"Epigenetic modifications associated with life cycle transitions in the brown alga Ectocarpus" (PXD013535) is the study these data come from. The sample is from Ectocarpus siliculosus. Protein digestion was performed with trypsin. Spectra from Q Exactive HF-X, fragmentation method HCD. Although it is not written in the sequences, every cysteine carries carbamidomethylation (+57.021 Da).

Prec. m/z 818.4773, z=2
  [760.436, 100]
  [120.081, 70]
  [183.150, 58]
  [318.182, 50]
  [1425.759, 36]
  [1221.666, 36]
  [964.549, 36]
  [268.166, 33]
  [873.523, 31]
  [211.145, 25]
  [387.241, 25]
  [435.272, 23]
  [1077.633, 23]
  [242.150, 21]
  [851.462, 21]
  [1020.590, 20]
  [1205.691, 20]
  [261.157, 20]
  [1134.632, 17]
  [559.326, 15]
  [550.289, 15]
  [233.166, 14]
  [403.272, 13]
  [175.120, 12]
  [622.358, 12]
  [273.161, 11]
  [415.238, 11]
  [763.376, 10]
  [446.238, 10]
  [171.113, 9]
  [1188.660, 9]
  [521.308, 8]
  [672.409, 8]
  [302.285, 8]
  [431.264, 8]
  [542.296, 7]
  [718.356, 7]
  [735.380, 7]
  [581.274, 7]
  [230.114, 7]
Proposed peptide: IGFIQIITQTFLNK 0.50; or IGFLQIITQTFLNK 0.50
I/L variants: identical fragment masses.
Measured neutral mass: 1634.940 Da
Fragment matches (first sequence):
  [760.436, 100] = none
  [120.081, 70] = imm F
  [183.150, 58] = none
  [318.182, 50] = b3+
  [1425.759, 36] = none
  [1221.666, 36] = none
  [964.549, 36] = y8+
  [268.166, 33] = none
  [873.523, 31] = none
  [211.145, 25] = none
  [387.241, 25] = none
  [435.272, 23] = none
  [1077.633, 23] = y9+
  [242.150, 21] = none
  [851.462, 21] = y7+
  [1020.590, 20] = none
  [1205.691, 20] = y10+
  [261.157, 20] = y2+
  [1134.632, 17] = none
  [559.326, 15] = b5+
  [550.289, 15] = none
  [233.166, 14] = none
  [403.272, 13] = a4+
  [175.120, 12] = none
  [622.358, 12] = y5+
  [273.161, 11] = none
  [415.238, 11] = none
  [763.376, 10] = none
  [446.238, 10] = int GFIQ
  [171.113, 9] = b2+
  [1188.660, 9] = y10-NH3+
  [521.308, 8] = y4+
  [672.409, 8] = b6+
  [302.285, 8] = none
  [431.264, 8] = b4+
  [542.296, 7] = b5-NH3+
  [718.356, 7] = none
  [735.380, 7] = none
  [581.274, 7] = none
  [230.114, 7] = none